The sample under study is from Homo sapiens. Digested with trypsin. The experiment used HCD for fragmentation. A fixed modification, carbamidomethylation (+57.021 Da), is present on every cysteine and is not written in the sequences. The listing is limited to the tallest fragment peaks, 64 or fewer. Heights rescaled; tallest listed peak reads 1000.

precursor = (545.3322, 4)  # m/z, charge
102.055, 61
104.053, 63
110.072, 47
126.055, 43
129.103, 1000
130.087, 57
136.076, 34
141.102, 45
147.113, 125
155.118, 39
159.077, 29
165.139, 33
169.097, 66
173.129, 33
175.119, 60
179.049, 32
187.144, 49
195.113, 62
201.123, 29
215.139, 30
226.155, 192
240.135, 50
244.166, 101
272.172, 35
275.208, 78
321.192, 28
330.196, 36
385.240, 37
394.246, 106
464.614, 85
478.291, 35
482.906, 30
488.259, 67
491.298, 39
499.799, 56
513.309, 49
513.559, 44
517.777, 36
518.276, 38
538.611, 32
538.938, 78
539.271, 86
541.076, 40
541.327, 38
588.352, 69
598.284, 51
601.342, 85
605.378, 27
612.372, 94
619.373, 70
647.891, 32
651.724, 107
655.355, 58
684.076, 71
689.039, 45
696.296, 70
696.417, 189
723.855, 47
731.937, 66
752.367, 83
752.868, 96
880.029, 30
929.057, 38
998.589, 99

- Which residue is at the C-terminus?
  That is lysine (K).

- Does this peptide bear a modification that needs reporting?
  None.

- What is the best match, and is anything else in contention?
  KPPPPAKAPAPKPELIAAEKK, probability 99%

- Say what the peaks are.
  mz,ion
147.113,y(1)
275.208,y(2)
998.589,y(9)
499.799,y(9)²⁺
612.372,y(11)²⁺
647.891,y(12)²⁺
696.417,y(13)²⁺
464.614,y(13)³⁺
731.937,y(14)²⁺
880.029,y(17)²⁺
619.373,y(18)³⁺
651.724,y(19)³⁺
684.076,y(20)³⁺
513.309,y(20)⁴⁺
226.155,b(2)
588.352,b(6)
394.246,b(8)²⁺
478.291,b(10)²⁺
129.103,y(1)-H2O
130.087,y(1)-NH3
385.240,b(8)-H2O²⁺
541.076,prec-NH3⁴⁺
240.135,APA internal
491.298,PPPAK internal
102.055,Imm-E
513.559,y(20)⁴⁺ M+1
541.327,prec-NH3⁴⁺ M+1